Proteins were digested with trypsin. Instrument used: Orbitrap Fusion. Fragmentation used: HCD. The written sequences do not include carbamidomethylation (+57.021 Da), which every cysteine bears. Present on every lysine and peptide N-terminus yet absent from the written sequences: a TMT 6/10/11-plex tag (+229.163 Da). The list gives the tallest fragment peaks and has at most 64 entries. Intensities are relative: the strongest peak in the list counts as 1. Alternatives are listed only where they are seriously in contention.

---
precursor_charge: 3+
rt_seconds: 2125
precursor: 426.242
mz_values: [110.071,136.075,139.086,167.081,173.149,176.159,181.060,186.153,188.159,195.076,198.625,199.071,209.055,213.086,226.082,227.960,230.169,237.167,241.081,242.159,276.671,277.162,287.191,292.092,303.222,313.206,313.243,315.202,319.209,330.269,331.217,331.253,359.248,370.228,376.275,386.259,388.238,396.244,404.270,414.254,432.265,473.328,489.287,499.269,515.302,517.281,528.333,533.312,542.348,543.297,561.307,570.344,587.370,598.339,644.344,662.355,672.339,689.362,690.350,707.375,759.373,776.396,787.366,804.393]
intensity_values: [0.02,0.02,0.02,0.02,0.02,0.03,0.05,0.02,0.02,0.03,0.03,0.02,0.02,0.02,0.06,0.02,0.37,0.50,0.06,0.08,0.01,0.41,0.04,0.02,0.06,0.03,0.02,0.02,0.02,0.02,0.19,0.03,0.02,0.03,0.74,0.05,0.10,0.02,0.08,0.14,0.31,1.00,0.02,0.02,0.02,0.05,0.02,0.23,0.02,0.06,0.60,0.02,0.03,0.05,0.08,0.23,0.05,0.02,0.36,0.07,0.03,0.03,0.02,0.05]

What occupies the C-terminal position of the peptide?
Lysine, symbol K.

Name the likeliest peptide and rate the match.
TTEENPK - confident

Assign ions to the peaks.
- 376.275: y1
- 473.328: y2
- 237.167: y2++
- 587.370: y3
- 331.217: b1
- 432.265: b2
- 561.307: b3
- 690.350: b4
- 804.393: b5
- 359.248: y1-NH3
- 570.344: y3-NH3
- 414.254: b2-H2O
- 543.297: b3-H2O
- 672.339: b4-H2O
- 787.366: b5-NH3
- 303.222: a1
- 404.270: a2
- 533.312: a3
- 662.355: a4
- 776.396: a5
- 230.169: intact tag

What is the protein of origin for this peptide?
Elongation factor 1-alpha 1 (eEF1alpha1, P08736), residues 386 to 392.

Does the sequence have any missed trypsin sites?
Count: 0.

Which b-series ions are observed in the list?
b1, b2, b3, b4 and b5.